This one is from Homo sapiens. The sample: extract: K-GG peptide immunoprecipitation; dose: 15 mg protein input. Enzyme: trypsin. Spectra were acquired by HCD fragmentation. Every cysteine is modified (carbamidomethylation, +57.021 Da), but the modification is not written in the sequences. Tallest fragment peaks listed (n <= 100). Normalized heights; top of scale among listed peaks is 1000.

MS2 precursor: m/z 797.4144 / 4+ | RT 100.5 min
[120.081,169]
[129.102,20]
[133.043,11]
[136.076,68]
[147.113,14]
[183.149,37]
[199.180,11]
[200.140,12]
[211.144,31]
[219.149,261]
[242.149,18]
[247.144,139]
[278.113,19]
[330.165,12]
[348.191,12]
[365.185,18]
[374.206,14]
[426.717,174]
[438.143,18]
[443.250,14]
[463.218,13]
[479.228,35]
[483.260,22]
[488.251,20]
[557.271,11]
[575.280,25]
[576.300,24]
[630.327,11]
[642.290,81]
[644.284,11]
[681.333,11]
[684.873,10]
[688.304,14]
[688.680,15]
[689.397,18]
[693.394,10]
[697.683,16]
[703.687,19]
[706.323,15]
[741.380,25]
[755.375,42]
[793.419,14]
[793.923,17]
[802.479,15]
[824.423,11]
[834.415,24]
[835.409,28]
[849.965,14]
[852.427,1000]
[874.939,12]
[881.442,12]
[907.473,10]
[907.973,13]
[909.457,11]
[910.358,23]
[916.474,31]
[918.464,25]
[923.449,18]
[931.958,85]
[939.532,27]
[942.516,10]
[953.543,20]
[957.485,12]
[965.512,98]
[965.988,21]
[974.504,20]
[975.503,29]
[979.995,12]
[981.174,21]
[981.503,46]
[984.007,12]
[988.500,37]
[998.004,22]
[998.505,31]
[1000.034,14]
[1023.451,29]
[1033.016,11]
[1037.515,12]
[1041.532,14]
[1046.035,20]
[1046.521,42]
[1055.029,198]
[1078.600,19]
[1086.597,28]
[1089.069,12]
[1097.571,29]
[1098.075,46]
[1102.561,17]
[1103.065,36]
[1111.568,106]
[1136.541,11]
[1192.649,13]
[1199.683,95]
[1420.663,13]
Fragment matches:
| m/z | ion |
|---|---|
| 147.113 | y1 +K |
| 365.185 | y3 +SM |
| 479.228 | y4 +N |
| 642.290 | y5 +Y |
| 755.375 | y6 +L |
| 852.427 | y7 +P |
| 426.717 | y7^2+ |
| 965.512 | y8 +I |
| 483.260 | y8^2+ |
| 1078.600 | y9 +I |
| 1192.649 | y10 +N |
| 247.144 | b2 +FV |
| 348.191 | b3 +T |
| 463.218 | b4 +D |
| 576.300 | b5 +L |
| 939.532 | b8 +LLH |
| 1086.597 | b9 +F |
| 1199.683 | b10 +I |
| 916.474 | b15^2+ |
| 998.004 | b16^2+ +Y |
| 1055.029 | b17^2+ +N |
| 703.687 | b17^3+ |
| 1111.568 | b18^2+ +I |
| 741.380 | b18^3+ |
| 129.102 | y1-H2O |
| 834.415 | y7-H2O |
| 835.409 | y7-NH3 |
| 907.473 | b15-H2O^2+ |
| 1046.521 | b17-NH3^2+ |
| 1102.561 | b18-H2O^2+ |
| 1103.065 | b18-NH3^2+ |
| 219.149 | a2 |
| 183.149 | IP-CO internal |
| 211.144 | IP internal |
| 278.113 | YN internal |
| 330.165 | TDL internal |
| 374.206 | PLY internal |
| 438.143 | CYN internal |
| 443.250 | TDLL internal |
| 488.251 | PLYN internal |
| 575.280 | PLYNS internal |
| 706.323 | PLYNSM internal |
| 120.081 | imm(F) |
| 133.043 | imm(C(cam)) |
| 136.076 | imm(Y) |
| 907.973 | b15-H2O^2+ isotope |
| 998.505 | b16^2+ isotope |
Candidate: FVTDLLLHFIKDQTCYNIIPLYNSMK, probability 99%
Chemical formula: C148H228N34O40S2 | Calculated monoisotopic mass: 3185.6294 Da | Error: -0.3 ppm | Share of listed intensity explained: 78% | Bond coverage: 17 of 25 | From protein: PH-interacting protein (PHIP, Q8WWQ0) | Protein's organism: Homo sapiens | Residues whose order the peaks leave open: F1-V2, L6-H8, K11-C15, S24-M25